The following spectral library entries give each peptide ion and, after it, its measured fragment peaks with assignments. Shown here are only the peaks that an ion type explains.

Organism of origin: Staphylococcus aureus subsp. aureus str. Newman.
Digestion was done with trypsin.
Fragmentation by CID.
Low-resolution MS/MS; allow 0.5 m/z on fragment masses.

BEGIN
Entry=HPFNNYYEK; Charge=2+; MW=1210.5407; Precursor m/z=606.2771
"M/Z","Intensity (%)","Ion"
"597.3","100","precursor-H2O++"
"537.8","22","y8++"
"977.5","13","y7"
"1074.5","6","y8"
"235.1","5","b2"
"830.4","3","y6"
"1047.6","2","b8-H2O"
"1065.5","2","b8"
"364.1","2","b3-H2O"
"918.5","1","b7-H2O"
"773.4","1","b6"
END
Assignment confidence: very high, 99%